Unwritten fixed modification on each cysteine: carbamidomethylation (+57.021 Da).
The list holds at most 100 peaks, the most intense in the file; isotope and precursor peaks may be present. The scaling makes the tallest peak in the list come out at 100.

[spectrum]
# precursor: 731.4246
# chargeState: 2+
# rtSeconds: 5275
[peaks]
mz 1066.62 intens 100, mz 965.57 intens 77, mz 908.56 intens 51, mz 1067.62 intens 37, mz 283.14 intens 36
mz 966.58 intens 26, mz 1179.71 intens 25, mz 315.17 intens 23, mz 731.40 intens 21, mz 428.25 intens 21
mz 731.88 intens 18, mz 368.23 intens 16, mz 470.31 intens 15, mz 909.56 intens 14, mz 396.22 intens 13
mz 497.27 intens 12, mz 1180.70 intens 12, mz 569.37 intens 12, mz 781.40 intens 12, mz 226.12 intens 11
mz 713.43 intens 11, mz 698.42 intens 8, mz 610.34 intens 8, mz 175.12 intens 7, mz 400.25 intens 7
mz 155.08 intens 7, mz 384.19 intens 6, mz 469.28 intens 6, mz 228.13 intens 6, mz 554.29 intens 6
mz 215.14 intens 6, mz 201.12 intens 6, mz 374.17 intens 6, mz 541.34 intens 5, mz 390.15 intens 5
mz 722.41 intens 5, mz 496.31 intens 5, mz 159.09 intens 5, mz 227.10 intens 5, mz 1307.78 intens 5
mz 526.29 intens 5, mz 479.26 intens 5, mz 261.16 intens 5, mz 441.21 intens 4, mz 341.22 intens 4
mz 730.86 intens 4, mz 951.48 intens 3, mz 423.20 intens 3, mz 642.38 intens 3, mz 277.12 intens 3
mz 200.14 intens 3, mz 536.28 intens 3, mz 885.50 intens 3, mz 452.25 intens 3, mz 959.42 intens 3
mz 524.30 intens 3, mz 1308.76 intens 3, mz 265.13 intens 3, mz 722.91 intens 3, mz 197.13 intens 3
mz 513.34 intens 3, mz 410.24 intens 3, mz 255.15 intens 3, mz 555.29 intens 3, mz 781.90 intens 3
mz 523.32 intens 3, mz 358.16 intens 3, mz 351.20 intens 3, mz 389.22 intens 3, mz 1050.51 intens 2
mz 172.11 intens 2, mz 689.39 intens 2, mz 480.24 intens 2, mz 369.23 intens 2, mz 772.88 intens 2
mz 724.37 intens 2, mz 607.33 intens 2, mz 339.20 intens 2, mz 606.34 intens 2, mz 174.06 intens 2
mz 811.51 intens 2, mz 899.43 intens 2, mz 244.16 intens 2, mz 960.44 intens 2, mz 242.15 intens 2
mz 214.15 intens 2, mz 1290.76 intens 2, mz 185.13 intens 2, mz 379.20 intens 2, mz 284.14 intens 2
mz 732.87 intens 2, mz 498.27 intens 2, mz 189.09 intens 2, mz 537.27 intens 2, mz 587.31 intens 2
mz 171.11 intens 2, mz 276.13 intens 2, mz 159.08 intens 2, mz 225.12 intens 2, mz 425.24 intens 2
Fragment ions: 155.08 (b2), 159.08 (int(TG)), 175.12 (y1), 197.13 (int(VP)), 214.15 (int(QI-CO)), 215.14 (int(IT)), 226.12 (int(PQ)), 242.15 (int(QI)), 255.15 (a3), 265.13 (b3-H2O), 283.14 (b3), 284.14 (b3 iso1), 339.20 (int(PQI)), 368.23 (a4), 369.23 (a4 iso1), 379.20 (b4-NH3), 396.22 (b4), 469.28 (a5), 470.31 (y4), 479.26 (b5-H2O), 480.24 (b5-NH3), 497.27 (b5), 526.29 (a6), 536.28 (b6-H2O), 537.27 (b6-NH3), 554.29 (b6), 555.29 (b6 iso1), 569.37 (y5), 698.42 (y6), 722.41 (parent-H2O++), 722.91 (parent-H2O++ iso1), 811.51 (y7), 908.56 (y8), 909.56 (y8 iso1), 965.57 (y9), 966.58 (y9 iso1), 1066.62 (y10), 1067.62 (y10 iso1), 1179.71 (y11), 1180.70 (y11 iso1), 1307.78 (y12)
Assignment: GPQITGPIEVPVVR 99%
Theoretical neutral mass: 1460.8351 Da
Bonds covered: 10 of 13
Peptide ends: one end was not made by the enzyme
Residues whose order the peaks leave open: G1-P2, P11-V13

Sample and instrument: The material is from Cricetulus griseus. Sample details: strain: CHO-K1 (monoclonal antibody producing); material: cells; medium: SFM-II; treatment: 37 °C (no shift). The protein sample was treated with trypsin for digestion. Mass spectrometer Orbitrap Eclipse, fragmentation HCD.